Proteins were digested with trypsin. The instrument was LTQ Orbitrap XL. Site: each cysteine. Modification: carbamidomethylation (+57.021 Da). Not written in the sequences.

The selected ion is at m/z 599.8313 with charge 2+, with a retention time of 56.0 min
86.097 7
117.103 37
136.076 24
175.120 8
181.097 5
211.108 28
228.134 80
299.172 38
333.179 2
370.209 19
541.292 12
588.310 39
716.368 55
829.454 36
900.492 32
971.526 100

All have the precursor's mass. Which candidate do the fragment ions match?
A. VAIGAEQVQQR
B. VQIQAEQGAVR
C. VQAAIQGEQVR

Candidate C: VQAAIQGEQVR. For the b and y ions, the match counts are 2 for A, 3 for B and 9 for C.

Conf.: confident, 99%
Peak identities:
* 86.097 = immonium L/I
* 175.120 = y1
* 211.108 = b2-NH3
* 228.134 = b2
* 299.172 = b3
* 370.209 = b4
* 541.292 = y10-H2O^2
* 588.310 = y5
* 716.368 = y6
* 829.454 = y7
* 900.492 = y8
* 971.526 = y9